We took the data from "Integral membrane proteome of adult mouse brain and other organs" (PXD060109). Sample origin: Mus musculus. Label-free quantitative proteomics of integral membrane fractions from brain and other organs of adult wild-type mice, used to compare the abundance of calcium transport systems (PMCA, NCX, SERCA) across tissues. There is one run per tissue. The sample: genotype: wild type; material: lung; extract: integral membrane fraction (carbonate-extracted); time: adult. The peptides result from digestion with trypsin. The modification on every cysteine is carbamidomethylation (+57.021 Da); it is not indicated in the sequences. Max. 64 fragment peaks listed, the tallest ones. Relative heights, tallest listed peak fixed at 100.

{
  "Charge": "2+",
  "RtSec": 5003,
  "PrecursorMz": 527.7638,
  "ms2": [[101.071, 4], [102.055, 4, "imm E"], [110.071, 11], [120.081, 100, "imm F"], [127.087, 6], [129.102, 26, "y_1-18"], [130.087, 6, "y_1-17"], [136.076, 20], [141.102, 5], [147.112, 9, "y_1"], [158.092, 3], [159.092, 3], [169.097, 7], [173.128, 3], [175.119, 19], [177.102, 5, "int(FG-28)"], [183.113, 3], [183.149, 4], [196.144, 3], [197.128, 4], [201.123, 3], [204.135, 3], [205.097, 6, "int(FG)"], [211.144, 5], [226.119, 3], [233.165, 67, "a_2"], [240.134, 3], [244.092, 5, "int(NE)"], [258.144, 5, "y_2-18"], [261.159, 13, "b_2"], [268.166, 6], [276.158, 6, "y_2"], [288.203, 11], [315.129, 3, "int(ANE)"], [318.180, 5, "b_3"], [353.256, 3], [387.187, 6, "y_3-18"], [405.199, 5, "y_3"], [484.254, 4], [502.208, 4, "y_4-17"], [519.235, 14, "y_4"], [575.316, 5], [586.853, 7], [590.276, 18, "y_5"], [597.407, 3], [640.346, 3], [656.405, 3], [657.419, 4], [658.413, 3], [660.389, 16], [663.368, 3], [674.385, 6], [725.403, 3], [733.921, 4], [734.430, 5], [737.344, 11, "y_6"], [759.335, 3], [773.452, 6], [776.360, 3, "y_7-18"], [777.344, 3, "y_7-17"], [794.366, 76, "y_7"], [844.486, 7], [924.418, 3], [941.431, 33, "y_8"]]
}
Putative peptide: IFGFANEEK
Conf.: high, 99%
Alternatives: none in contention
PTMs: none
Elemental formula: C49H71N11O15
Calculated monoisotopic mass: 1053.5131 Da
Mass error: -0.1 ppm
Share of listed intensity explained: 67%
Backbone bonds with an ion: 8 of 8
Taxon: Mus musculus
Measured neutral mass: 1053.513 Da
Order not shown by the fragments: none